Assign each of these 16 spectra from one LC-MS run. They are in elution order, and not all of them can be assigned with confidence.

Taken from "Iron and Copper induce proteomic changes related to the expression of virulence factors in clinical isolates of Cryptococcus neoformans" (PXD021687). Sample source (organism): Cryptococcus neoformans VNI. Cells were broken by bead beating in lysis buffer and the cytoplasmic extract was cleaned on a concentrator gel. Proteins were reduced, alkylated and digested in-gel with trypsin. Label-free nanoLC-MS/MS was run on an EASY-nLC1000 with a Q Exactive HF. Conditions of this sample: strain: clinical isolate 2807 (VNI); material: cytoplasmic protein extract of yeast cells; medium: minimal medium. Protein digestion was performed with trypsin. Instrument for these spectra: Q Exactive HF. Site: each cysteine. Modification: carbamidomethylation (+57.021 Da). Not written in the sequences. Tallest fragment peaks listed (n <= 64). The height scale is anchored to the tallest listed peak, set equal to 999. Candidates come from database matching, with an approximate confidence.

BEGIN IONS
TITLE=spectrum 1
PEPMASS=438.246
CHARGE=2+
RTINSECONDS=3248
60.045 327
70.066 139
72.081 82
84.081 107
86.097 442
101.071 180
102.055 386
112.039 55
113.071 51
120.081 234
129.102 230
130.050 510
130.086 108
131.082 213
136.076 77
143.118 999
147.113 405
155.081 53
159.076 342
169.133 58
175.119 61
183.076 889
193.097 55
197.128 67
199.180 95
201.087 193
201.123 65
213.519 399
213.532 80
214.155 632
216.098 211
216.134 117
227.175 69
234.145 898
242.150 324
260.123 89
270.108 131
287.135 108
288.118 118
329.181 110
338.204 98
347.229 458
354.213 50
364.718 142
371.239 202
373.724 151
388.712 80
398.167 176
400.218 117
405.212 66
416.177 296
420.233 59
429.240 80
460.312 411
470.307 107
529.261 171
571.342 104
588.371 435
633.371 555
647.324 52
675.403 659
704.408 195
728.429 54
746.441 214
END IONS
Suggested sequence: [+42.0106]-SASQIISK (confidence 99%)
Elemental formula: C37H66N10O14
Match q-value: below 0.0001
Fragment assignments:
| m/z | ion |
|---|---|
| 60.05 | immonium S |
| 84.08 | immonium K-NH3 |
| 86.10 | immonium L/I |
| 101.07 | immonium Q |
| 102.06 | a1 |
| 129.10 | y1-H2O |
| 130.05 | b1 |
| 130.09 | y1-NH3 |
| 131.08 | AS-CO internal |
| 147.11 | y1 |
| 159.08 | AS internal |
| 183.08 | b2-H2O |
| 199.18 | II-CO internal |
| 201.09 | b2 |
| 201.12 | IS internal |
| 214.16 | QI-CO internal |
| 216.10 | SQ internal |
| 216.13 | y2-H2O |
| 227.18 | II internal |
| 234.15 | y2 |
| 242.15 | QI internal |
| 260.12 | a3 |
| 270.11 | b3-H2O |
| 287.14 | ASQ internal |
| 288.12 | b3 |
| 329.18 | SQI internal |
| 338.20 | y6 2+ |
| 347.23 | y3 |
| 364.72 | y7-H2O 2+ |
| 373.72 | y7 2+ |
| 398.17 | b4-H2O |
| 400.22 | ASQI internal |
| 416.18 | b4 |
| 429.24 | p-H2O 2+ |
| 460.31 | y4 |
| 529.26 | b5 |
| 571.34 | y5-NH3 |
| 588.37 | y5 |
| 675.40 | y6 |
| 728.43 | y7-H2O |
| 746.44 | y7 |

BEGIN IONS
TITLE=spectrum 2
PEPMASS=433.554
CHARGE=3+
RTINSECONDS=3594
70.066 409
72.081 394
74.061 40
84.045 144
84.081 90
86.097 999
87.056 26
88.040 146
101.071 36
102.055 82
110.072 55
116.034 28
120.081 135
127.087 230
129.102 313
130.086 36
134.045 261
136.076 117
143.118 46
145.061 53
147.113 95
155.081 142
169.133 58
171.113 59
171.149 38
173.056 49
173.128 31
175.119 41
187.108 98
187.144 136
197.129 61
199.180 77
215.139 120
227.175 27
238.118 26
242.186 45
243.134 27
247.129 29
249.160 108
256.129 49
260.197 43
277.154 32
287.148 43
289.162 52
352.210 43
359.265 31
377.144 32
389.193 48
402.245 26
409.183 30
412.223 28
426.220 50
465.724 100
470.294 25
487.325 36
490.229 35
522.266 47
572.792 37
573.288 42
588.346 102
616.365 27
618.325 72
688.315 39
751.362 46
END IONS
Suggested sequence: GPTLLEDFHNR (confidence 99%)
Elemental formula: C57H87N17O18
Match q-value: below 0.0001
Fragment assignments:
| m/z | ion |
|---|---|
| 70.07 | immonium P |
| 74.06 | immonium T |
| 84.05 | immonium E-H2O |
| 86.10 | immonium L/I |
| 87.06 | immonium N |
| 88.04 | immonium D |
| 102.06 | immonium E |
| 110.07 | immonium H |
| 120.08 | immonium F |
| 127.09 | a2 |
| 155.08 | b2 |
| 175.12 | y1 |
| 187.14 | TL-CO internal |
| 197.13 | TL-H2O internal |
| 199.18 | LL-CO internal |
| 215.14 | TL internal |
| 227.18 | LL internal |
| 238.12 | b3-H2O |
| 243.13 | LE internal |
| 256.13 | b3 |
| 287.15 | y4 2+ |
| 289.16 | y2 |
| 409.18 | y6 2+ |
| 426.22 | y3 |
| 465.72 | y7 2+ |
| 522.27 | y8 2+ |
| 572.79 | y9 2+ |
| 573.29 | y4 |
| 688.32 | y5 |

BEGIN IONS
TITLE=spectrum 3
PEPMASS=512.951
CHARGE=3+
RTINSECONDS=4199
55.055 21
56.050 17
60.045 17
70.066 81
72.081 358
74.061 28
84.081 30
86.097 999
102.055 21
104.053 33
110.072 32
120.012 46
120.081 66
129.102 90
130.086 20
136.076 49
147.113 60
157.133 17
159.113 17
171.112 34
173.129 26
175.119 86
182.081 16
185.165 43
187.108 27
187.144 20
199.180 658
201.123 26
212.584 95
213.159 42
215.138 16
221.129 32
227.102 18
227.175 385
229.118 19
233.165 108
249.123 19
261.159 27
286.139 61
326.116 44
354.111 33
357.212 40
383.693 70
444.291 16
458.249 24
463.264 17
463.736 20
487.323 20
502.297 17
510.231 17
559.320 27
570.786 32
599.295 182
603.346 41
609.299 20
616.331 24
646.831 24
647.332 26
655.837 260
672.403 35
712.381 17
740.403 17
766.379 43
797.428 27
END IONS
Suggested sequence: LLLGDVEGHTEVVR (confidence 99%)
Elemental formula: C67H113N19O22
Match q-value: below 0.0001
Fragment assignments:
| m/z | ion |
|---|---|
| 72.08 | immonium V |
| 74.06 | immonium T |
| 86.10 | immonium L/I |
| 102.06 | immonium E |
| 110.07 | immonium H |
| 171.11 | LG internal |
| 175.12 | y1 |
| 199.18 | a2 |
| 201.12 | VE-CO internal |
| 227.18 | b2 |
| 229.12 | VE internal |
| 286.14 | LGD internal |
| 463.74 | y8 2+ |
| 502.30 | y4 |
| 570.79 | y10 2+ |
| 599.30 | y11 2+ |
| 603.35 | y5 |
| 646.83 | y12-H2O 2+ |
| 647.33 | y12-H2O 2+ 13C |
| 655.84 | y12 2+ |
| 712.38 | y13 2+ |
| 740.40 | y6 |

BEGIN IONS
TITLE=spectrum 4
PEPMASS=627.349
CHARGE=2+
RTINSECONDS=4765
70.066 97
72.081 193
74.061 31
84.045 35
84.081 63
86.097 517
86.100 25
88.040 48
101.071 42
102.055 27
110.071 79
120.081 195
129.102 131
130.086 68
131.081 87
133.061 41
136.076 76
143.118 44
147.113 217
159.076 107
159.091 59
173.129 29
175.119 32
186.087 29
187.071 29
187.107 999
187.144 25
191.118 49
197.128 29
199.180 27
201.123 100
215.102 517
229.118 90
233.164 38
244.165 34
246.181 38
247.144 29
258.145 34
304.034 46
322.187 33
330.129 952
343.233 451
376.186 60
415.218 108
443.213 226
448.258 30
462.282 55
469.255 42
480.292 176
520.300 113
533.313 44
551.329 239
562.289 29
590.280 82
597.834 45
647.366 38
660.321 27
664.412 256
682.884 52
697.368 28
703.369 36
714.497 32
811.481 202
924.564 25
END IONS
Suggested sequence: DVDLFLAHPVK (confidence 99%)
Elemental formula: C59H92N14O16
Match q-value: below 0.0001
Fragment assignments:
| m/z | ion |
|---|---|
| 70.07 | immonium P |
| 72.08 | immonium V |
| 84.08 | immonium K-NH3 |
| 86.10 | immonium L/I |
| 88.04 | a1 |
| 110.07 | immonium H |
| 120.08 | immonium F |
| 129.10 | y1-H2O |
| 130.09 | y1-NH3 |
| 147.11 | y1 |
| 187.11 | a2 |
| 197.13 | PV internal |
| 201.12 | DL-CO internal |
| 215.10 | b2 |
| 229.12 | DL internal |
| 246.18 | y2 |
| 322.19 | LAH internal |
| 330.13 | b3 |
| 343.23 | y3 |
| 376.19 | DLF internal |
| 415.22 | a4 |
| 443.21 | b4 |
| 462.28 | y4-H2O |
| 469.26 | FLAH internal |
| 480.29 | y4 |
| 520.30 | y9 2+ |
| 551.33 | y5 |
| 562.29 | a5 |
| 590.28 | b5 |
| 664.41 | y6 |
| 703.37 | b6 |
| 811.48 | y7 |
| 924.56 | y8 |

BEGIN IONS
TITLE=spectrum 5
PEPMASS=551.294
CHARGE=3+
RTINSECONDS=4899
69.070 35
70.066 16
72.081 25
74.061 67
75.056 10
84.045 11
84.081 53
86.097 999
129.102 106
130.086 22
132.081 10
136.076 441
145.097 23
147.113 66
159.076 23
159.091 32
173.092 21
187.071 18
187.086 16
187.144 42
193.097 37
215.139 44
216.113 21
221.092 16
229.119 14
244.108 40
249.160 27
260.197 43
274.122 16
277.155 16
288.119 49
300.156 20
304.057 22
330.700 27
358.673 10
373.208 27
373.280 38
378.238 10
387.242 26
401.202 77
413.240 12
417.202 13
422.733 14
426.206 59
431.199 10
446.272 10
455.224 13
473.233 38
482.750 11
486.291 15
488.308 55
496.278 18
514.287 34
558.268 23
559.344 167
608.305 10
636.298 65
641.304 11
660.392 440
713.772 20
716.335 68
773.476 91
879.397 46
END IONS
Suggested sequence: GWKGETGYITADLIK (confidence 99%)
Elemental formula: C76H118N18O23
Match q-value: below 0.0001
Fragment assignments:
| m/z | ion |
|---|---|
| 74.06 | y1 2+ |
| 84.05 | immonium E-H2O |
| 84.08 | immonium K-NH3 |
| 86.10 | immonium L/I |
| 129.10 | y1-H2O |
| 130.09 | y1-NH3 |
| 136.08 | immonium Y |
| 145.10 | TA-CO internal |
| 147.11 | y1 |
| 159.08 | TG internal |
| 159.09 | immonium W |
| 173.09 | TA internal |
| 187.07 | GE internal |
| 187.14 | y3 2+ |
| 193.10 | GY-CO internal |
| 215.14 | IT internal |
| 216.11 | a2 |
| 221.09 | GY internal |
| 229.12 | DL internal |
| 244.11 | b2 |
| 249.16 | YI-CO internal |
| 260.20 | y2 |
| 277.16 | YI internal |
| 288.12 | GET internal |
| 300.16 | ADL internal |
| 330.70 | y6 2+ |
| 358.67 | b7 2+ |
| 373.28 | y3 |
| 378.24 | y7-H2O 2+ |
| 387.24 | y7 2+ |
| 401.20 | ITAD internal |
| 413.24 | ADLI internal |
| 431.20 | b8-H2O 2+ |
| 488.31 | y4 |
| 558.27 | b5 |
| 559.34 | y5 |
| 641.30 | b6-H2O |
| 660.39 | y6 |
| 716.34 | b7 |
| 773.48 | y7 |
| 879.40 | b8 |

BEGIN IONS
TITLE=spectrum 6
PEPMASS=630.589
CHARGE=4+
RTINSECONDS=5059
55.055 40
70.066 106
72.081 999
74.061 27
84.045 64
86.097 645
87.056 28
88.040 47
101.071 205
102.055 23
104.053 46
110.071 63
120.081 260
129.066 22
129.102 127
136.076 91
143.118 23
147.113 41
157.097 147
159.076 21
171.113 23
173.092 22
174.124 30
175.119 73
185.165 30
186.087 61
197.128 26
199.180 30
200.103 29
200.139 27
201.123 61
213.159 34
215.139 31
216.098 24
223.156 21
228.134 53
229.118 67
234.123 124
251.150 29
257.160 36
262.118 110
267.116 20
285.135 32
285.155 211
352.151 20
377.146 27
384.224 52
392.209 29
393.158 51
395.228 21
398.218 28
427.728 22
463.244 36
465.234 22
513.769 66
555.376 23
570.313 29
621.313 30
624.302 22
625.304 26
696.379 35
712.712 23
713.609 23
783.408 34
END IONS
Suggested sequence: VGQVIFHPTSSNLLTAASGDHLVR (confidence 90%)
Elemental formula: C111H179N33O34
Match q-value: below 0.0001
Fragment assignments:
| m/z | ion |
|---|---|
| 70.07 | immonium P |
| 72.08 | immonium V |
| 74.06 | immonium T |
| 84.05 | immonium Q-NH3 |
| 86.10 | immonium L/I |
| 87.06 | immonium N |
| 88.04 | immonium D |
| 101.07 | immonium Q |
| 110.07 | immonium H |
| 120.08 | immonium F |
| 129.10 | a2 |
| 157.10 | b2 |
| 159.08 | AS internal |
| 173.09 | TA internal |
| 175.12 | y1 |
| 185.17 | VI-CO internal |
| 186.09 | GQ internal |
| 197.13 | LT-H2O internal |
| 200.14 | QV-CO internal |
| 213.16 | VI internal |
| 215.14 | LT internal |
| 216.10 | ASG internal |
| 223.16 | HL-CO internal |
| 228.13 | QV internal |
| 251.15 | HL internal |
| 257.16 | a3 |
| 285.14 | FH internal |
| 285.16 | b3 |
| 384.22 | b4 |
| 392.21 | y7 2+ |
| 398.22 | IFH internal |
| 427.73 | y8 2+ |
| 463.24 | y9 2+ |
| 513.77 | y10 2+ |
| 570.31 | y11 2+ |
| 696.38 | y6 |
| 712.71 | y20 3+ |
| 783.41 | y7 |

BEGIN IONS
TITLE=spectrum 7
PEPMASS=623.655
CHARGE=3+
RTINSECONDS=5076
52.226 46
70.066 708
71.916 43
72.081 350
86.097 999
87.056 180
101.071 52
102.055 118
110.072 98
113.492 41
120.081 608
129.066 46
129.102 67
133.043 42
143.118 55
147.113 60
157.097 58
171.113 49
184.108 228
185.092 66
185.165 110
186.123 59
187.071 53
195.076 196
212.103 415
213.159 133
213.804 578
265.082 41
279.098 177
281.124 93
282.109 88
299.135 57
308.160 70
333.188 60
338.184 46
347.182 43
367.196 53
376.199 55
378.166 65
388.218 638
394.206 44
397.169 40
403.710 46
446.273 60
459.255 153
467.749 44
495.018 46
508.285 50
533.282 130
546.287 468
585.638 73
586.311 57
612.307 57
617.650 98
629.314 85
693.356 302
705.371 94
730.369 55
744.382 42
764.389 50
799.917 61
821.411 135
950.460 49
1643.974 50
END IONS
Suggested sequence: NPSLSLHGIEGAFSAPGSK (confidence 99%)
Elemental formula: C82H129N23O27
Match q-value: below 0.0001
Fragment assignments:
| m/z | ion |
|---|---|
| 70.07 | immonium P |
| 86.10 | immonium L/I |
| 87.06 | a1 |
| 101.07 | GA-CO internal |
| 102.06 | immonium E |
| 110.07 | immonium H |
| 120.08 | immonium F |
| 129.07 | GA internal |
| 129.10 | y1-H2O |
| 143.12 | GI-CO internal |
| 147.11 | y1 |
| 157.10 | PS-CO internal |
| 171.11 | GI internal |
| 184.11 | a2 |
| 185.09 | PS internal |
| 187.07 | EG internal |
| 195.08 | b2-NH3 |
| 212.10 | b2 |
| 281.12 | b3-H2O |
| 282.11 | b3-NH3 |
| 299.14 | b3 |
| 338.18 | SLH internal |
| 347.18 | y7 2+ |
| 388.22 | y4 |
| 394.21 | b4-H2O |
| 403.71 | b8 2+ |
| 459.26 | y5 |
| 546.29 | y6 |
| 585.64 | y18 3+ |
| 617.65 | p-H2O 3+ |
| 629.31 | y13 2+ |
| 693.36 | y7 |
| 764.39 | y8 |
| 821.41 | y9 |
| 950.46 | y10 |

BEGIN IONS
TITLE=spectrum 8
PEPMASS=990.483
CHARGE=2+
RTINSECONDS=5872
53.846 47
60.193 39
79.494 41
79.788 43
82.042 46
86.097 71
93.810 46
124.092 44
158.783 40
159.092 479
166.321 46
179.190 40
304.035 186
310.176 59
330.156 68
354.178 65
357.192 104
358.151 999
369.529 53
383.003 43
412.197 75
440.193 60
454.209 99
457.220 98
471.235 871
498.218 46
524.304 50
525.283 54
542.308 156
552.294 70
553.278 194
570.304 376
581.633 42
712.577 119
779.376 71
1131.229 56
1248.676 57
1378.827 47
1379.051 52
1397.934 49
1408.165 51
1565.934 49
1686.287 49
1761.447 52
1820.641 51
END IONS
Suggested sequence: NGWIVPSGDSAAVSDTLYK (confidence 90%)
Elemental formula: C88H134N22O30
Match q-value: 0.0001
Fragment assignments:
| m/z | ion |
|---|---|
| 86.10 | immonium L/I |
| 159.09 | immonium W |
| 310.18 | y2 |
| 330.16 | a3 |
| 357.19 | GWI internal |
| 358.15 | b3 |
| 454.21 | b4-NH3 |
| 471.24 | b4 |
| 524.30 | y4 |
| 542.31 | a5 |
| 552.29 | b5-H2O |
| 553.28 | b5-NH3 |
| 570.30 | b5 |

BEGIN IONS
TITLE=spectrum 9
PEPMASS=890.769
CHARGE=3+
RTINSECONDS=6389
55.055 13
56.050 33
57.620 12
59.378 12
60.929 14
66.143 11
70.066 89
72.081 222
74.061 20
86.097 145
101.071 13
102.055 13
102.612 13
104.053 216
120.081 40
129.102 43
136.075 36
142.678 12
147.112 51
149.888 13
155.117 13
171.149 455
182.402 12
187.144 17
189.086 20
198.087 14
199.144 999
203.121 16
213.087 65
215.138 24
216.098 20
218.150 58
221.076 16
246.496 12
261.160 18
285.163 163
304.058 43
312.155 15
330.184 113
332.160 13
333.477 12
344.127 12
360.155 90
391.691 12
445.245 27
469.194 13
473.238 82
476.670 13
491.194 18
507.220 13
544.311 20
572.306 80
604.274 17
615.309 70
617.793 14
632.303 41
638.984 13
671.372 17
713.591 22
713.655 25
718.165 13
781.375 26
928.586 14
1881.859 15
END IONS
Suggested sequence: VVMPDFLVGNYATPEM[+15.9949]FKPGNEAK (confidence 90%)
Elemental formula: C121H184N28O36S2
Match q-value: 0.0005
Fragment assignments:
| m/z | ion |
|---|---|
| 70.07 | immonium P |
| 72.08 | immonium V |
| 74.06 | y1 2+ |
| 86.10 | immonium L/I |
| 102.06 | immonium E |
| 104.05 | immonium M |
| 120.08 | immonium F |
| 129.10 | y1-H2O |
| 136.08 | immonium Y |
| 147.11 | y1 |
| 171.15 | a2 |
| 199.14 | b2 |
| 213.09 | PD internal |
| 218.15 | y2 |
| 261.16 | FL internal |
| 330.18 | b3 |
| 344.13 | MPD internal |
| 360.16 | PDF internal |
| 473.24 | PDFL internal |
| 491.19 | MPDF internal |
| 572.31 | PDFLV internal |
| 615.31 | y6 |
| 632.30 | y11 2+ |

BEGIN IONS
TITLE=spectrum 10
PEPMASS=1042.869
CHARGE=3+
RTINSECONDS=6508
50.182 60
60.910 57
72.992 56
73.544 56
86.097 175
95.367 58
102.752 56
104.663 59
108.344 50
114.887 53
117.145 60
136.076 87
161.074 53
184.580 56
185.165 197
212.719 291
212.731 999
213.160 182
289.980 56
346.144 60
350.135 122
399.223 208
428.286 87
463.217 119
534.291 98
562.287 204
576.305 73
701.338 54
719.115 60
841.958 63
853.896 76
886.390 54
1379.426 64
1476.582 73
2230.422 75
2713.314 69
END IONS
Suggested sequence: LVGEYIENQCVNPSFIVGHPQVMSPLAK (confidence 60%)
Fragment assignments:
| m/z | ion |
|---|---|
| 86.10 | immonium L/I |
| 136.08 | immonium Y |
| 185.17 | a2 |
| 213.16 | b2 |
| 350.14 | GEY internal |
| 399.22 | b4 |
| 428.29 | y4 |
| 463.22 | GEYI internal |
| 534.29 | a5 |
| 562.29 | b5 |

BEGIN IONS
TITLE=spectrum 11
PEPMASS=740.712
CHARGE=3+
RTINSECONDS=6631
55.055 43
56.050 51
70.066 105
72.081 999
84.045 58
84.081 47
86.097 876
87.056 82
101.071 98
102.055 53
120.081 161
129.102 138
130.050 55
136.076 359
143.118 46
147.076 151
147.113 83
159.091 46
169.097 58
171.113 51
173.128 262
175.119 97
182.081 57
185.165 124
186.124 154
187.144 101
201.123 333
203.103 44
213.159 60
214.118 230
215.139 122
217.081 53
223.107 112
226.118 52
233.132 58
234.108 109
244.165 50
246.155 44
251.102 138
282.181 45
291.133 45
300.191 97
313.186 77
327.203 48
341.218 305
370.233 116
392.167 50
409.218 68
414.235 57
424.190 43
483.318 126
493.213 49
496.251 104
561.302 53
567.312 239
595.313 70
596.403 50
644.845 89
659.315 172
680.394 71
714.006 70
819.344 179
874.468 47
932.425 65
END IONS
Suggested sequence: YSADKLQGLVNVLCYSYAR (confidence 99%)
Elemental formula: C99H154N26O30S
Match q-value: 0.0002
Fragment assignments:
| m/z | ion |
|---|---|
| 72.08 | immonium V |
| 84.05 | immonium Q-NH3 |
| 84.08 | immonium K-NH3 |
| 86.10 | immonium L/I |
| 87.06 | immonium N |
| 101.07 | immonium Q |
| 136.08 | immonium Y |
| 143.12 | GL-CO internal |
| 171.11 | GL internal |
| 175.12 | y1 |
| 185.17 | LV-CO internal |
| 186.12 | VN-CO internal |
| 213.16 | LV internal |
| 214.12 | VN internal |
| 223.11 | a2 |
| 246.16 | y2 |
| 251.10 | b2 |
| 313.19 | VNV internal |
| 327.20 | LVN internal |
| 409.22 | y3 |
| 496.25 | y4 |
| 595.31 | b11 2+ |
| 644.85 | b12 2+ |
| 659.32 | y5 |
| 819.34 | y6 |
| 932.43 | y7 |

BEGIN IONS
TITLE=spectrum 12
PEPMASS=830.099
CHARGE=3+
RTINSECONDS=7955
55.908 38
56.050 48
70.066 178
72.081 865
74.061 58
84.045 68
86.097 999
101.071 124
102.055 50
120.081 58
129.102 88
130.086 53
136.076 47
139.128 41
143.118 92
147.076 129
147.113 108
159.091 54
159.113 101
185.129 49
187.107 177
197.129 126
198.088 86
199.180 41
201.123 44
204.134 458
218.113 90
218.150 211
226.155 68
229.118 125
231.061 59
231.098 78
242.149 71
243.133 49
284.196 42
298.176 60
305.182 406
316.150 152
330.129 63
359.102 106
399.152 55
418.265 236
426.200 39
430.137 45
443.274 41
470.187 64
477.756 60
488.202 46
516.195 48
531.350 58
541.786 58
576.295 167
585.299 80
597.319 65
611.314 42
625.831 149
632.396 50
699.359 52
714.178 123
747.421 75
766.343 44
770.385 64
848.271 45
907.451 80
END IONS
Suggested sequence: IPVGACATALQSVEIACDTILTGK (confidence 90%)
Elemental formula: C106H182N28O36S2
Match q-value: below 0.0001
Fragment assignments:
| m/z | ion |
|---|---|
| 70.07 | immonium P |
| 72.08 | immonium V |
| 74.06 | y1 2+ |
| 84.05 | immonium E-H2O |
| 86.10 | immonium L/I |
| 101.07 | immonium Q |
| 102.06 | immonium E |
| 129.10 | y1-H2O |
| 130.09 | y1-NH3 |
| 147.11 | y1 |
| 185.13 | AL internal |
| 187.11 | y2-NH3 |
| 197.13 | PV internal |
| 201.12 | y4-NH3 2+ |
| 204.13 | y2 |
| 229.12 | VE internal |
| 242.15 | LQ internal |
| 243.13 | EI internal |
| 305.18 | y3 |
| 316.15 | SVE internal |
| 418.27 | y4 |
| 531.35 | y5 |
| 632.40 | y6 |
| 747.42 | y7 |
| 770.39 | b8 |
| 907.45 | y8 |

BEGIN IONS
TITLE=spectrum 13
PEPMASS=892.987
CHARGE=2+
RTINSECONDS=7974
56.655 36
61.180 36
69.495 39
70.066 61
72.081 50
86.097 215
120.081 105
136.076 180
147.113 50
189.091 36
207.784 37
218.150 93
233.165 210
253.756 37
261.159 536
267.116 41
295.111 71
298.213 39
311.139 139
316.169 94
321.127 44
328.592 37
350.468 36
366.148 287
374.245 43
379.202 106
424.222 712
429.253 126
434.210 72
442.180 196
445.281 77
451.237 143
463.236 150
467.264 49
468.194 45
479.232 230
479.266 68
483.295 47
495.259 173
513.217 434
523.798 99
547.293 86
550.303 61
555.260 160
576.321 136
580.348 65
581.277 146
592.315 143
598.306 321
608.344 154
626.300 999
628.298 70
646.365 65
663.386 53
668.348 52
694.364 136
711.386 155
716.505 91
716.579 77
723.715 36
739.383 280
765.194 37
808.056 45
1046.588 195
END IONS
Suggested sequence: IFYMALPPSVFTTVAK (confidence 90%)
Elemental formula: C87H133N17O21S
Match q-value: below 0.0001
Fragment assignments:
| m/z | ion |
|---|---|
| 70.07 | immonium P |
| 72.08 | immonium V |
| 86.10 | immonium L/I |
| 120.08 | immonium F |
| 136.08 | immonium Y |
| 147.11 | y1 |
| 218.15 | y2 |
| 233.17 | a2 |
| 261.16 | b2 |
| 267.12 | YM-CO internal |
| 295.11 | YM internal |
| 311.14 | FY internal |
| 316.17 | MAL internal |
| 366.15 | YMA internal |
| 424.22 | b3 |
| 442.18 | FYM internal |
| 479.23 | YMAL internal |
| 513.22 | FYMA internal |
| 523.80 | y10 2+ |
| 555.26 | b4 |
| 598.31 | a5 |
| 626.30 | b5 |
| 711.39 | a6 |
| 739.38 | b6 |
| 1046.59 | y10 |

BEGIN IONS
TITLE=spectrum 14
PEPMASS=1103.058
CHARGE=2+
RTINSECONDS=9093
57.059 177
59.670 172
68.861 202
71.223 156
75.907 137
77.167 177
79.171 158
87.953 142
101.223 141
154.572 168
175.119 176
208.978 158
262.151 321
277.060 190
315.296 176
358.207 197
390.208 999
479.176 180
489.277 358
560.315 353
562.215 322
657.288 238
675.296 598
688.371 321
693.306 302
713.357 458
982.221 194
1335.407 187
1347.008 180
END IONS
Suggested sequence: ESFDTILDPLADSLGAAVGASR (confidence 90%)
Elemental formula: C95H153N25O35
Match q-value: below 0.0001
Fragment assignments:
| m/z | ion |
|---|---|
| 175.12 | y1 |
| 262.15 | y2 |
| 390.21 | y4 |
| 479.18 | b4 |
| 489.28 | y5 |
| 560.32 | y6 |
| 562.22 | b5-H2O |
| 675.30 | b6-H2O |
| 688.37 | y8 |
| 693.31 | b6 |

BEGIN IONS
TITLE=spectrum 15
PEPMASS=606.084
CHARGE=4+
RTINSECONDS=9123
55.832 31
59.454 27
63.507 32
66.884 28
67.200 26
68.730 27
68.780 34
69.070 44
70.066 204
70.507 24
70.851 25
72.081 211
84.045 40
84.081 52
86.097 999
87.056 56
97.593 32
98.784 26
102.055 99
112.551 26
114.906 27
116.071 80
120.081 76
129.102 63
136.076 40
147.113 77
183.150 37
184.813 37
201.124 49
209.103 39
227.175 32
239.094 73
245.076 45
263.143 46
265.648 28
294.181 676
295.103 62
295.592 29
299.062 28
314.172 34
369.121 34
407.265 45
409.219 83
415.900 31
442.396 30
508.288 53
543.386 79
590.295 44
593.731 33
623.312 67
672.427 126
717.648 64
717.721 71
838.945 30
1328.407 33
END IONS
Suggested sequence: HATVVDEPIKDM[+15.9949]LGNIEALLVK (confidence 90%)
Elemental formula: C107H181N27O34S
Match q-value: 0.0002
Fragment assignments:
| m/z | ion |
|---|---|
| 70.07 | immonium P |
| 72.08 | immonium V |
| 84.05 | immonium E-H2O |
| 84.08 | immonium K-NH3 |
| 86.10 | immonium L/I |
| 87.06 | immonium N |
| 102.06 | immonium E |
| 129.10 | y1-H2O |
| 147.11 | y1 |
| 201.12 | TV internal |
| 209.10 | b2 |
| 227.18 | LL internal |
| 245.08 | DE internal |
| 314.17 | VVD internal |
| 409.22 | b4 |
| 508.29 | b5 |
| 543.39 | y5 |
| 623.31 | b6 |
| 672.43 | y6 |

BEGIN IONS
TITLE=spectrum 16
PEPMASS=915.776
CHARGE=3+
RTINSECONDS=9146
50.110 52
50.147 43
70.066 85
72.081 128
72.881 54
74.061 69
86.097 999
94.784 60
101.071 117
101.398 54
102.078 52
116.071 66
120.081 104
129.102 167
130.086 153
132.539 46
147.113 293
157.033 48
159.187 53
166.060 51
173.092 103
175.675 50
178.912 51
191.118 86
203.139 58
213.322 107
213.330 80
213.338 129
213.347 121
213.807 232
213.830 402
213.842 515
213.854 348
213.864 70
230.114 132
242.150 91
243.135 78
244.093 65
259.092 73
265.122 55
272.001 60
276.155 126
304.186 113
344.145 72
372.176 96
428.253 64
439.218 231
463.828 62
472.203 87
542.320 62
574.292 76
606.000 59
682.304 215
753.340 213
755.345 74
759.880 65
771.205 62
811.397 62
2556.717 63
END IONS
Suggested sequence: DQIHTIDITQLDDLEELADQYEK (confidence 90%)
Elemental formula: C118H185N29O46
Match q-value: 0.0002
Fragment assignments:
| m/z | ion |
|---|---|
| 74.06 | y1 2+ |
| 86.10 | immonium L/I |
| 101.07 | immonium Q |
| 129.10 | y1-H2O |
| 130.09 | y1-NH3 |
| 147.11 | y1 |
| 244.09 | b2 |
| 276.16 | y2 |
| 344.15 | LDD internal |
| 372.18 | LEE internal |
| 439.22 | y3 |
| 472.20 | QLDD internal |
| 574.29 | b10-H2O 2+ |
| 682.30 | y5 |
| 753.34 | y6 |